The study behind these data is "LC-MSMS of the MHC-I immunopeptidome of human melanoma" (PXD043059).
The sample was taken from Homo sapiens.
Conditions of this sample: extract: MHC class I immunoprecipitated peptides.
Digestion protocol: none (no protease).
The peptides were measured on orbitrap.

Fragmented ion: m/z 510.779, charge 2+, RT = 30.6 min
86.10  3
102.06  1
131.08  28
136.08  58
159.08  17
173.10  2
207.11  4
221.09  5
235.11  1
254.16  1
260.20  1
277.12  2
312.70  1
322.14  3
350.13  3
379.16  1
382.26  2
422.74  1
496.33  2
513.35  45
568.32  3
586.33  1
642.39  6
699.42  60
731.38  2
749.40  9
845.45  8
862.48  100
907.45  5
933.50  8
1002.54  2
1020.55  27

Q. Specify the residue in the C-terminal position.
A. Leucine or isoleucine, written L/I.

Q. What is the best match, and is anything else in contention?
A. SAYGEPRKL (confidence 0.99)

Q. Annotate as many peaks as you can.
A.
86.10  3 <immonium L/I>
102.06  1 <immonium E>
131.08  28 <a2>
136.08  58 <immonium Y>
159.08  17 <b2>
173.10  2 <unknown>
207.11  4 <internal-AY-CO>
221.09  5 <internal-YG>
235.11  1 <internal-AY>
254.16  1 <internal-PR>
260.20  1 <y2>
277.12  2 <unknown>
312.70  1 <y5-H2O++>
322.14  3 <b3>
350.13  3 <internal-YGE>
379.16  1 <b4>
382.26  2 <internal-PRK>
422.74  1 <y7-H2O++>
496.33  2 <y4-NH3>
513.35  45 <y4>
568.32  3 <unknown>
586.33  1 <unknown>
642.39  6 <y5>
699.42  60 <y6>
731.38  2 <unknown>
749.40  9 <unknown>
845.45  8 <y7-NH3>
862.48  100 <y7>
907.45  5 <unknown>
933.50  8 <unknown>
1002.54  2 <unknown>
1020.55  27 <precursor>

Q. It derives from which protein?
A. Melanoma-associated antigen 1 (MAGEA1, P43355), residues 230 to 238.